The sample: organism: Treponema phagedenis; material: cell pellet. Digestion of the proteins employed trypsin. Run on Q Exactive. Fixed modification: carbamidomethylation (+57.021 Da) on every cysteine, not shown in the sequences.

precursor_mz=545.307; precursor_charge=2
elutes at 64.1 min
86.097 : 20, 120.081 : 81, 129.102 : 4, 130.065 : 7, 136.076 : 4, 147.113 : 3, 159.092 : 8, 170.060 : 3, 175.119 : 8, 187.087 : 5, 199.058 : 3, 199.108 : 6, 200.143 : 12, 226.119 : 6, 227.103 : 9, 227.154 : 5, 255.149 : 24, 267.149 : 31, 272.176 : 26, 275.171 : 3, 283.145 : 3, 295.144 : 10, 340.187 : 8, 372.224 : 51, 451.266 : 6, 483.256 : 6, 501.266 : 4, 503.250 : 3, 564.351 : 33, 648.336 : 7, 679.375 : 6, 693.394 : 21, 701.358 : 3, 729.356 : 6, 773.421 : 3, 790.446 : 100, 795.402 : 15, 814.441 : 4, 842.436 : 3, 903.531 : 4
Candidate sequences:
1. WLPELYLR, very high
Mods: none
Calculated mass: 1088.6019 Da
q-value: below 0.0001
Residues whose order the peaks leave open: Y6-L7
Matched peaks:
  86.097 imm(L/I)
  136.076 imm(Y)
  159.092 imm(W)
  175.119 y1
  199.108 internal PE-CO
  227.103 internal PE
  272.176 a2
  340.187 internal LPE
  451.266 y3
  503.250 internal PELY
  564.351 y4
  693.394 y5
  773.421 y6-NH3
  790.446 y6
  903.531 y7
Looks chimeric with: FFFFEPGAK (2+), giving y1 147.113, y3 275.171, b2 295.144, y4 372.224, y5 501.266, y6 648.336, y7 795.402